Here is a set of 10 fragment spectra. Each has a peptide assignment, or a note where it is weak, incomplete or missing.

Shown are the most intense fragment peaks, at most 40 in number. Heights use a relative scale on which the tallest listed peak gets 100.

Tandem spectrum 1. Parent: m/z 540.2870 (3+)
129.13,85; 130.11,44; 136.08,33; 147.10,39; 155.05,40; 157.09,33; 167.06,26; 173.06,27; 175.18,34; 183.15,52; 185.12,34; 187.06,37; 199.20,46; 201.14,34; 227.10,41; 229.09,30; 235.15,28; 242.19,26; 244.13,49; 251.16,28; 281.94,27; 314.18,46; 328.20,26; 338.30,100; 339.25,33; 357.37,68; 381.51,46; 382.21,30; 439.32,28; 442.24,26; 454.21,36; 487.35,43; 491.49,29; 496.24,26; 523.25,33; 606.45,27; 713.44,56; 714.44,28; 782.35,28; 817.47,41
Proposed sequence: EALKIS(+79.97)PSPELNLK
Confidence in the match: low, 50%
Other contenders: EALKISPS(+79.97)PELNLK (low, 45%)
Protein match: Zinc finger protein 638 (Znf638, Q61464)
Residues: 1564-1577
Taxon: Mus musculus
Ions assigned, taking the likeliest candidate:
y1 +K: 147.10
y4 +LNL: 487.35
y4 2+: 244.13
y6 +PE: 713.44
b2 +EA: 201.14
b3 +L: 314.18
b4 +K: 442.24
b8 2+: 454.21
y1-H2O: 129.13
y2-H2O: 242.19
a2: 173.06
y6 isotope: 714.44

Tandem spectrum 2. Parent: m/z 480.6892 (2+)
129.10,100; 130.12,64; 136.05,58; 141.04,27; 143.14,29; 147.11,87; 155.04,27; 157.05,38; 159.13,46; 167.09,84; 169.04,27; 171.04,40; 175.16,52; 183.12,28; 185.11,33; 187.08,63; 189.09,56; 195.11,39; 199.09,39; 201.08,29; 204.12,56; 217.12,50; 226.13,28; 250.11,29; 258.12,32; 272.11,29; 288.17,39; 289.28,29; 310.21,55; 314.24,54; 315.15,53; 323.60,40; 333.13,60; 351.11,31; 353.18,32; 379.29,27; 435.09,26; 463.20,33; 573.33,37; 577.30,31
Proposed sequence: SES(+79.97)PFEGK
Confidence in the match: high, 95%
Bonds covered: 5 of 7
Protein match: Microtubule-associated protein 1B (Map1b, P14873)
Residues: 1420-1427
Taxon: Mus musculus
Ions assigned:
y1 +K: 147.11
y2 +G: 204.12
y3 +E: 333.13
y5 +PF: 577.30
b2 +SE: 217.12
y1-H2O: 129.10
b2-H2O: 199.09
a2: 189.09

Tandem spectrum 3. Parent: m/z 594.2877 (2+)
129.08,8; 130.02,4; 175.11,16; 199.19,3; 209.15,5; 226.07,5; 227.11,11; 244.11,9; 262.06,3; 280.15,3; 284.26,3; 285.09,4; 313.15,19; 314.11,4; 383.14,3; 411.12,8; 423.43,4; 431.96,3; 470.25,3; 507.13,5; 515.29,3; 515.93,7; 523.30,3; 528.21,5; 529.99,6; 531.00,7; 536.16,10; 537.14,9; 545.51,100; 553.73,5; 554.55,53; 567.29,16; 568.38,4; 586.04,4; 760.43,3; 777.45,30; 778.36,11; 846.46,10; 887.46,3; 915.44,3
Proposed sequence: RSS(+79.97)RGEFLR
Confidence in the match: high, 90%
Bonds covered: 4 of 8
Ions assigned:
y1 +R: 175.11
y6: 777.45
b2 +RS: 244.11
b3 +S(+79.97): 411.12
b4 +R: 567.29
y6-NH3: 760.43
y7-H3PO4: 846.46
b2-H2O: 226.07
b2-NH3: 227.11
b3-H3PO4: 313.15
b8-H3PO4: 915.44
a1: 129.08
a3: 383.14
parent-H3PO4 2+: 545.51
b4 isotope: 568.38
y6 isotope: 778.36

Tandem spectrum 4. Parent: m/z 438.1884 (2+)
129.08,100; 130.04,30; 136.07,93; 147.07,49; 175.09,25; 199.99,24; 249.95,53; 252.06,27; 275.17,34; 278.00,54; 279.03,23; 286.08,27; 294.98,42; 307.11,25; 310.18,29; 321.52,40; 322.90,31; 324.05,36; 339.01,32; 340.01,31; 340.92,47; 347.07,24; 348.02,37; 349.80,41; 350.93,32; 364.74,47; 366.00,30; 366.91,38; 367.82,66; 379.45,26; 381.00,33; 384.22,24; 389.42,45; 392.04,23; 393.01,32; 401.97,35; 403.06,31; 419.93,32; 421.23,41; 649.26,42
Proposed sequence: KMSS(+79.97)SGAK
Confidence in the match: low, 50%
Other contenders: KMSSS(+79.97)GAK (very low, 25%); KMS(+79.97)SSGAK (very low, 20%)
Protein match: 2',3'-cyclic-nucleotide 3'-phosphodiesterase (Cnp, P16330)
Residues: 20-27
Taxon: Mus musculus
Ions assigned, taking the likeliest candidate:
y1 +K: 147.07
y3 +GA: 275.17
b3 +KMS: 347.07
y1-H2O: 129.08
y2-H2O: 199.99
y7-H3PO4: 649.26
b5-H3PO4 2+: 252.06
parent-H3PO4 2+: 389.42

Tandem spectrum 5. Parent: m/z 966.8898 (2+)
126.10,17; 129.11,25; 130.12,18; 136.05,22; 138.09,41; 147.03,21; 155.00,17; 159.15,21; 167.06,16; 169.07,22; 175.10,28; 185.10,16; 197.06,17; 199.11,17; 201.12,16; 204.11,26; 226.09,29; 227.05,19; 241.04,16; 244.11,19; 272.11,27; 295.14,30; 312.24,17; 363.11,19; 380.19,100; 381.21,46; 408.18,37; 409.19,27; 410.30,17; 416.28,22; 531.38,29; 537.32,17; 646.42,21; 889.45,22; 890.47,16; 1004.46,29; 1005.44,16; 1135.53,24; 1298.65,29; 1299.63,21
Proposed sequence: unassigned

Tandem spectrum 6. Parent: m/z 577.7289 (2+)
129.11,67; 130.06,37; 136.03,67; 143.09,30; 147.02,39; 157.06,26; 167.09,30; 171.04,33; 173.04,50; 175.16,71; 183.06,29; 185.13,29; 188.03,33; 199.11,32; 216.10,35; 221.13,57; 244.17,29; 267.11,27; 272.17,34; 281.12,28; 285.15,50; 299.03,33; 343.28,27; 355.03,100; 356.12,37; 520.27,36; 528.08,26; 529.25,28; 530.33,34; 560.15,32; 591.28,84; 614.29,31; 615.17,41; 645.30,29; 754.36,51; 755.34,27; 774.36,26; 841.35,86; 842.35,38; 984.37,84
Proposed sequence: NTSYAS(+79.97)FER
Confidence in the match: moderate, 80%
Other contenders: NTS(+79.97)YASFER (very low, 15%)
Protein match: Death-associated protein kinase 3 (Dapk3, O54784)
Residues: 311-319
Taxon: Mus musculus
Ions assigned, taking the likeliest candidate:
y1 +R: 175.16
b2 +NT: 216.10
y1-H2O: 157.06
y4-H3PO4: 520.27
y5-H3PO4: 591.28
y6-H3PO4: 754.36
y7-H3PO4: 841.35
b2-NH3: 199.11
b3-H2O: 285.15
a2: 188.03
imm Y: 136.03
y6-H3PO4 isotope: 755.34
y7-H3PO4 isotope: 842.35

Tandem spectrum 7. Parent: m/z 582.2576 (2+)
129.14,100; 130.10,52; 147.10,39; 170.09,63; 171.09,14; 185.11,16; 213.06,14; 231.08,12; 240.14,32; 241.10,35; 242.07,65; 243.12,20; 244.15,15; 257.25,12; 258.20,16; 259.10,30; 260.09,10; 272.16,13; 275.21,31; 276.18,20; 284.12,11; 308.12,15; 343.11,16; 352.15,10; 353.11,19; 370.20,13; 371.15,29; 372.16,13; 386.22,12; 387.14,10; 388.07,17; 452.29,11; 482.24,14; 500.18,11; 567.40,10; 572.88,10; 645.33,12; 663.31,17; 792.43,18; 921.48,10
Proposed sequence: unidentified

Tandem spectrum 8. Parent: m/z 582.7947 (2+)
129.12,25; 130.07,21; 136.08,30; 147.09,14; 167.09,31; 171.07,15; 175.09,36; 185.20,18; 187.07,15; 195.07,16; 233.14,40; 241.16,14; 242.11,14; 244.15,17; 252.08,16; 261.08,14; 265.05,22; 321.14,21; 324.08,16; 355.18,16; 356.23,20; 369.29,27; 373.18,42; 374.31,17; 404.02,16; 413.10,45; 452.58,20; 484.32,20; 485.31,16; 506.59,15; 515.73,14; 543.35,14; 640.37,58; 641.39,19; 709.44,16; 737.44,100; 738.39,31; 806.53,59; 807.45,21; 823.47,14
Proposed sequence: LFPS(+79.97)PGLPTR
Confidence in the match: very high, 99%
Bonds covered: 5 of 9
Protein match: Patatin-like phospholipase domain-containing protein 6 (Pnpla6, Q3TRM4)
Residues: 335-344
Taxon: Mus musculus
Ions assigned:
y1 +R: 175.09
y3 +PT: 373.18
y5 +GL: 543.35
y6 +P: 640.37
b2 +LF: 261.08
y3-NH3: 356.23
y7-H3PO4: 709.44
y8-H3PO4: 806.53
a2: 233.14
y3-H2O or y7-H3PO4 2+: 355.18
y6 isotope: 641.39

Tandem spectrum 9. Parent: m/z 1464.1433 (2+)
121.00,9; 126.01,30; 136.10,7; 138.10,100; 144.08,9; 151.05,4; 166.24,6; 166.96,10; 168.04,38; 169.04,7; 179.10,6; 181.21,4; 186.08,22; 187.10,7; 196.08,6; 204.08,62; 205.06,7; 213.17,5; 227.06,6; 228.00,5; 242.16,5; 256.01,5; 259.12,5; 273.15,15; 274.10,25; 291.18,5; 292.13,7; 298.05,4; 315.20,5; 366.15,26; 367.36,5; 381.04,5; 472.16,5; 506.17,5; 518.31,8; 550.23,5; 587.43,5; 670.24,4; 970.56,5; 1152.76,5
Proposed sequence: no confident match

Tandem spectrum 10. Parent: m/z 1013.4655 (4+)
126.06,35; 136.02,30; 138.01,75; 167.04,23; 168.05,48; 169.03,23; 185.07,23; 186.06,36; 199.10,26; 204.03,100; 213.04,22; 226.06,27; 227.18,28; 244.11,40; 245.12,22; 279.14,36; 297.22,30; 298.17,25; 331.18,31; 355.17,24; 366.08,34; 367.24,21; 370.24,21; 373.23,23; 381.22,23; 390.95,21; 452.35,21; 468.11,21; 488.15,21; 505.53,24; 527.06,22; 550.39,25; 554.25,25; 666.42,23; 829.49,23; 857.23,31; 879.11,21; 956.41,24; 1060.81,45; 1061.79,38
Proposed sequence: no peptide assigned

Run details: Organism of origin: Mus musculus. The mass spectrometer used for acquisition was Orbitrap Fusion Lumos. Fragments were measured at unit resolution, so match them within 0.5 m/z.